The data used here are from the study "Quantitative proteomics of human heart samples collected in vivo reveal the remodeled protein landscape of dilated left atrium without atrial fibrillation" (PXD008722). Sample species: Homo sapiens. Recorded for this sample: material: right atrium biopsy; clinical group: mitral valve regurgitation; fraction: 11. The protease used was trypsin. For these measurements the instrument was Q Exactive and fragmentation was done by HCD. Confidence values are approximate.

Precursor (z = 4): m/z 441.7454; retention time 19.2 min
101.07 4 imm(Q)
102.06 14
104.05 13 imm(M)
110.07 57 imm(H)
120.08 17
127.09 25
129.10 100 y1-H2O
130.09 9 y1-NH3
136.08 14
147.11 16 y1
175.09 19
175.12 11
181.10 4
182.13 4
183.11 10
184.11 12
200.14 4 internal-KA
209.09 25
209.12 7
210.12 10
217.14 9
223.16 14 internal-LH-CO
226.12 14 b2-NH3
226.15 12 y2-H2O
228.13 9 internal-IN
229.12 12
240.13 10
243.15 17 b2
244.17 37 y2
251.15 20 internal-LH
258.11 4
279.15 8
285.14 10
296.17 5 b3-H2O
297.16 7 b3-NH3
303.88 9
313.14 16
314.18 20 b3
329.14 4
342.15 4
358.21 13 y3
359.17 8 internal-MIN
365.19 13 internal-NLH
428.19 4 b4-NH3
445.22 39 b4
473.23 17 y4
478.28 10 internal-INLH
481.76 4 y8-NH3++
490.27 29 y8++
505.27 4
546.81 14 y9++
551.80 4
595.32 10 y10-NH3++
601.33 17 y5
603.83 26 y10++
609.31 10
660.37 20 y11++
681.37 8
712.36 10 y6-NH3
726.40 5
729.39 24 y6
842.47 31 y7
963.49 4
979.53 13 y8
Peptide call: NKAMINLHIQKDNPK - very high
Mods: none
Calculated monoisotopic mass: 1762.9512 Da
Precursor error: +0.7 ppm
Backbone bonds with an ion: 13 of 14
Measured neutral mass: 1762.952 Da